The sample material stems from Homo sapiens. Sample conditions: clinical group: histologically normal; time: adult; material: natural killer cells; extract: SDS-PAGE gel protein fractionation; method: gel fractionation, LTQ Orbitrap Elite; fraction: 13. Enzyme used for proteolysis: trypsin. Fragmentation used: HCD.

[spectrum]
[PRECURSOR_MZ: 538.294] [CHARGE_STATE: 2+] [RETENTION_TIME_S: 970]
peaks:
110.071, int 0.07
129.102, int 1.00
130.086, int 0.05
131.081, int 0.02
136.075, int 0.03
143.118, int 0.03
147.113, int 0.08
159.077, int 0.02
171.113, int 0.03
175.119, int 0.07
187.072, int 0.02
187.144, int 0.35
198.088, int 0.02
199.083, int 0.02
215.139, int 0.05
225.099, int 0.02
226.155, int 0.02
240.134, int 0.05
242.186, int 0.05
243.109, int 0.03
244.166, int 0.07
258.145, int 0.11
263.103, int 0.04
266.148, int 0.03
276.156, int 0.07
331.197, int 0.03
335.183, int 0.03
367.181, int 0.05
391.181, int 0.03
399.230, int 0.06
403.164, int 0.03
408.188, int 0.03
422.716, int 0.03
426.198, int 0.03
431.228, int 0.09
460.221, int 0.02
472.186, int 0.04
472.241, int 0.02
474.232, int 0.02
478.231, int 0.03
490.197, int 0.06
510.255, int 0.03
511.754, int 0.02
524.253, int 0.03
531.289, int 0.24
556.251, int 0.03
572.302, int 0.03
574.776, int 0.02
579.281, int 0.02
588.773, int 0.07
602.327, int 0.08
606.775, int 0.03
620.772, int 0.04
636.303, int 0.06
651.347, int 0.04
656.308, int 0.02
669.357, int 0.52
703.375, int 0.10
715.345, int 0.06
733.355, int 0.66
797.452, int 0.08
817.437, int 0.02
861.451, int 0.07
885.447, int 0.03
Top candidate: TLKPGTM[Oxidation]SPK
Confidence: 99%
Next best: nothing close
Modifications: oxidation on M7
Formula: C46H82N12O15S
Matched intensity: 67%
Protein match: Tyrosine-protein kinase Fgr (FGR, P09769)
Organism: Homo sapiens
Neutral mass: 1074.573 Da
Labelled peaks:
- y1-H2O, 129.102
- y7, 733.355
- y7-CH4SO, 669.357
- a2, 187.144
- y8²⁺, 431.228
- y1, 147.113
- y8-CH4SO, 797.452
- y8, 861.451
- y2, 244.166
- y7-H2O, 715.345
- y8-CH4SO²⁺, 399.230
- y6, 636.303
- internal PGTM[Oxidation]S, 490.197
- y7²⁺, 367.181
- b2, 215.139
- y1-NH3, 130.086
- y6-CH4SO, 572.302
- y8-NH3²⁺, 422.716
- internal PGTM[Oxidation], 403.164
- y4, 478.231
- y7-CH4SO²⁺, 335.183
- y3, 331.197
- y4-H2O, 460.221
- y2-H2O, 226.155
- y5, 579.281